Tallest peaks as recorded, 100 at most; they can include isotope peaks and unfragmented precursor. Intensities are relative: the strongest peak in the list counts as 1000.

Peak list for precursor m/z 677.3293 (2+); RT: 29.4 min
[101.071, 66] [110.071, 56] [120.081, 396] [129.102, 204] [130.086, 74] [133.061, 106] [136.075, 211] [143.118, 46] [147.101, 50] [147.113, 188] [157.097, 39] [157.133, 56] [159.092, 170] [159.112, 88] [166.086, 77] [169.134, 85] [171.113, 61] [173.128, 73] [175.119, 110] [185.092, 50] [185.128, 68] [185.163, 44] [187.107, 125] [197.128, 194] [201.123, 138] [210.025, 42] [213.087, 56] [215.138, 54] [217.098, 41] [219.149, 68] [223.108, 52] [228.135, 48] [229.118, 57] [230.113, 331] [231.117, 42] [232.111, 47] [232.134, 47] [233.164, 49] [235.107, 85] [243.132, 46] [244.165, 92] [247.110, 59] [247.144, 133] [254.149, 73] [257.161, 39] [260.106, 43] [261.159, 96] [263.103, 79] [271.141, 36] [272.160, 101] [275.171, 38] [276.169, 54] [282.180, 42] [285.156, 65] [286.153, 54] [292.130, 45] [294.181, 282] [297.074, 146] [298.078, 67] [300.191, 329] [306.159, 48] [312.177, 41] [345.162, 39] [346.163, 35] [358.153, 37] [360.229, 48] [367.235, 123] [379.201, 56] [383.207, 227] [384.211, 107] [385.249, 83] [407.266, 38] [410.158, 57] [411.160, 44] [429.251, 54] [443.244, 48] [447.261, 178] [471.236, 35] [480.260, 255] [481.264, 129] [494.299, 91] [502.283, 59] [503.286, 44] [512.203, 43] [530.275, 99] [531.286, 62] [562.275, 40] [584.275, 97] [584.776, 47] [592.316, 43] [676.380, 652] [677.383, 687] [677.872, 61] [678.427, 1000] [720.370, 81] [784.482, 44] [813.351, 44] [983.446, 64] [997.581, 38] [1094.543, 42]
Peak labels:
147.113  y1 +K
275.171  y2 +Q
592.316  y5 +SMV
720.370  y6 +Q
263.103  b2 +FD
129.102  y1-18
130.086  y1-17
257.161  y2-18
235.107  a2
292.130  a3
101.071  imm Q
120.081  imm F
Candidate: FDGSNIQSMVQK - high
Chemical formula: C57H92N16O20S; Error: +3.4 ppm; Share of listed intensity explained: 12%; Bond coverage: 5 of 11; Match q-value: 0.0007; Precursor neutral mass: 1352.644 Da; Order not shown by the fragments: F1-D2, G3-I6, S8-V10

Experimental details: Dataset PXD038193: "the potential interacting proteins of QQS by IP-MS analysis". The sample was sourced from Arabidopsis thaliana. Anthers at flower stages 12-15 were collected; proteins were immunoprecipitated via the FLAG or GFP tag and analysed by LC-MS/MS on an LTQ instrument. Digestion was done with trypsin. The measurements used LTQ as the mass spectrometer and HCD for fragmentation.